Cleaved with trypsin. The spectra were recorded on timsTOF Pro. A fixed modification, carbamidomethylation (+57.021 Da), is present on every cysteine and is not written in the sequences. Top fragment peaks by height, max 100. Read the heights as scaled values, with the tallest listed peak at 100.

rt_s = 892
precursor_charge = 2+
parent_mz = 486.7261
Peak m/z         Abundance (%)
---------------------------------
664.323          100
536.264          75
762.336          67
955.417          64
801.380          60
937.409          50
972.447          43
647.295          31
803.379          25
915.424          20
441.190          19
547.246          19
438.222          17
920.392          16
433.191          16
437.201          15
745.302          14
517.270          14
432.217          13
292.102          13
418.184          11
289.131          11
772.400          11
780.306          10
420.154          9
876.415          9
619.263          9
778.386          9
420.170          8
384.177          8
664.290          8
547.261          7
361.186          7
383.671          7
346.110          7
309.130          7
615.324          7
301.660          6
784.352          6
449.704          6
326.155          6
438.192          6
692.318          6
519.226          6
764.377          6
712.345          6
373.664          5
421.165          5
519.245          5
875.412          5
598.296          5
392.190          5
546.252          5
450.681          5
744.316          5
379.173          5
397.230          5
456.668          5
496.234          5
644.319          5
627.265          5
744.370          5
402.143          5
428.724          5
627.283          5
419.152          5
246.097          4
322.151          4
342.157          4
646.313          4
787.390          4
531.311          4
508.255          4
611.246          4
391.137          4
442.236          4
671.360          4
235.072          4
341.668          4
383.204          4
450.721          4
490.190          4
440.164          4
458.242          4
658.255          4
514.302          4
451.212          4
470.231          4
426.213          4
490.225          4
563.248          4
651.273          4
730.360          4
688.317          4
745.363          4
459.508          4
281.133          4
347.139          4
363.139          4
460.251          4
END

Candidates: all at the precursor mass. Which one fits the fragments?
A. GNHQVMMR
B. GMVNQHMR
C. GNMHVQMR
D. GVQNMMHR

A
b and y ions that find a matching peak: 6 for A, 1 for B, 3 for C and 1 for D.

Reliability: very strong
Annotation: y3 (437.201), y5 (664.323), y6 (801.380), y7 (915.424), b3 (309.130), b5 (536.264), y2-17 (289.131), y4-17 (519.245), y5-17 (647.295), y6-17 (784.352), y7-17(2+) (449.704), b3-17 (292.102), b5-17 (519.226), a3 (281.133), p (972.447), internal-HQVM (496.234)